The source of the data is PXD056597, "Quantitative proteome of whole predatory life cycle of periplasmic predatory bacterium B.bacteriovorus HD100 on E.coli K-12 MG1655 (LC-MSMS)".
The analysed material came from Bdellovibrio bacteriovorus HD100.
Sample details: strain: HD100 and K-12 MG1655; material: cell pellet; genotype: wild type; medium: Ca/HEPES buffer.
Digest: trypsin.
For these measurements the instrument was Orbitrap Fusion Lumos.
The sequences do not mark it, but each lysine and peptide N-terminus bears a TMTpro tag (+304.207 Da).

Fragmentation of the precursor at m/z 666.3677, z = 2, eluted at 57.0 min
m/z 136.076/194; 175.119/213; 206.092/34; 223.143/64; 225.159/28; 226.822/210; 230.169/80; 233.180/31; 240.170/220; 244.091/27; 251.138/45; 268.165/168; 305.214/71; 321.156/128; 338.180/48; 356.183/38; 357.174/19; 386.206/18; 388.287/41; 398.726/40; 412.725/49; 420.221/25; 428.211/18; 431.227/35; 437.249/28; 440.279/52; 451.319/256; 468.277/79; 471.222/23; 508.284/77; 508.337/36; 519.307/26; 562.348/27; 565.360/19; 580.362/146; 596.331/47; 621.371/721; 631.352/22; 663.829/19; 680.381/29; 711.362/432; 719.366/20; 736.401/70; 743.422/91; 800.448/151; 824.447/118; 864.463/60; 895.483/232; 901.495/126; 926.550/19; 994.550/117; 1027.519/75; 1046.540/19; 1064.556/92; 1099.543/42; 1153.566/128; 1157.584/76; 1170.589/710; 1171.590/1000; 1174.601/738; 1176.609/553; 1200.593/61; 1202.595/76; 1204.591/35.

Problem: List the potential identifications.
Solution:
1. YQDIAVYR (near certain)

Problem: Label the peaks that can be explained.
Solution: immonium Y (136.08), y1 (175.12), whole tag (305.21), y2-NH3 (321.16), y2 (338.18), int QDI (357.17), y3-NH3 (420.22), int QDIA (428.21), y3 (437.25), a1 (440.28), b1 (468.28), y4 (508.28), b2 (596.33), y5 (621.37), b3 (711.36), y6-NH3 (719.37), y6 (736.40), b4 (824.45), y7 (864.46), b5 (895.48), b6 (994.55)

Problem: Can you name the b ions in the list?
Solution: b1, b2, b3, b4, b5 and b6.

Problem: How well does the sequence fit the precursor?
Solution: The calculated m/z comes out at 666.3676, for an error of +0.2 ppm.

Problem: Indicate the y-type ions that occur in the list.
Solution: y1, y2, y3, y4, y5, y6 and y7.

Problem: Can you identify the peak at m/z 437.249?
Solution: Identity of m/z 437.249: y3 - the last 3 residues (VYR), charge 1+.